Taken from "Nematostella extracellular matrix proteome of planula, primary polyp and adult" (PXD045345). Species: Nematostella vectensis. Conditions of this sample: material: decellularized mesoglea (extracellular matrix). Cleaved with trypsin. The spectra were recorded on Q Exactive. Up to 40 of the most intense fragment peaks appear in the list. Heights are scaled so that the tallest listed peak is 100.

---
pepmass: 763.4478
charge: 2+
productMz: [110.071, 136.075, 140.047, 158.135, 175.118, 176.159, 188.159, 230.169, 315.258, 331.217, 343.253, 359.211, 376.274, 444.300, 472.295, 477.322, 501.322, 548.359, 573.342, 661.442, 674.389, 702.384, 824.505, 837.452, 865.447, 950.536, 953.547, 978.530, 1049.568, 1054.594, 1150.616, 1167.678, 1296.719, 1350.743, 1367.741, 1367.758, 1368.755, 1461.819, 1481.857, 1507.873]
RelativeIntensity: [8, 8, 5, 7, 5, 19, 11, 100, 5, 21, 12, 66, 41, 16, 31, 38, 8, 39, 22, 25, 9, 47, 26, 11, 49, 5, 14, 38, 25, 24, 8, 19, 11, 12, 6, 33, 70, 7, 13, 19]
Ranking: {"[TMT6plex]-ELTEYLATK[TMT6plex]": "almost certain, 99%"}
PTMs: a TMT 6/10/11-plex tag on the N-terminus and a TMT 6/10/11-plex tag on K9; Molecular formula: C64[13C]8H118N12[15N]2O21; Theoretical neutral mass: 1524.8805 Da; Cleavages seen: 8 of 8; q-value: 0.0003; Order not fixed by the main ion series: none
Matched peaks:
136.075,imm Y
230.169,cleaved tag
331.217,a(1)
359.211,b(1)
376.274,y(1)
444.300,a(2)
472.295,b(2)
477.322,y(2)
548.359,y(3)
573.342,b(3)
661.442,y(4)
674.389,a(4)
702.384,b(4)
824.505,y(5)
837.452,a(5)
865.447,b(5)
950.536,a(6)
953.547,y(6)
978.530,b(6)
1049.568,b(7)
1054.594,y(7)
1150.616,b(8)
1167.678,y(8)